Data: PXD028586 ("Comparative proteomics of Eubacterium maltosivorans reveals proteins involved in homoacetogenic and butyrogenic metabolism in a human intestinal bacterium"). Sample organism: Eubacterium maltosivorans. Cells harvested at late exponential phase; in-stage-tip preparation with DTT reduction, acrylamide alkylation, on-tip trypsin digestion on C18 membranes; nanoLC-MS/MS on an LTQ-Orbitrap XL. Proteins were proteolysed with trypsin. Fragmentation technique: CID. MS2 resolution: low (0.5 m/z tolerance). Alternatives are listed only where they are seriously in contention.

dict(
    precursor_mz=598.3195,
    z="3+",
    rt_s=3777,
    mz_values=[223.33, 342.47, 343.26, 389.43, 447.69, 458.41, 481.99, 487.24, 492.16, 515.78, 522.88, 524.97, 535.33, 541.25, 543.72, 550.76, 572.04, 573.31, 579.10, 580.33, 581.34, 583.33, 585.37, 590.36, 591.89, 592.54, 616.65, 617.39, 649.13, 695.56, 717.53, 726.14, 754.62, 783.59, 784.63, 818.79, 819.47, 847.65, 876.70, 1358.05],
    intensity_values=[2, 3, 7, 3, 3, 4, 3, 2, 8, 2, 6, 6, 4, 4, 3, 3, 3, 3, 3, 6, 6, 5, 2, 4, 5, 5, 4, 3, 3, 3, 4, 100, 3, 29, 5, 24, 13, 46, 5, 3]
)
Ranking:
1. VGADPGSISYEKSIITR: 0.99
Modifications: none | Molecular formula: C78H129N21O27 | Theoretical neutral mass: 1791.9367 Da | Order not shown by the fragments: P5-G6, S7-E11, K12-I14, I15-R17
Peak annotations: 726.14 y13++ | 847.65 y16++ | 783.59 y14++ | 818.79 y15++ | 343.26 b4 | 522.88 y14+++ | 592.54 precursor-H2O+++ | 717.53 y6 | 389.43 y3 | 649.13 y11++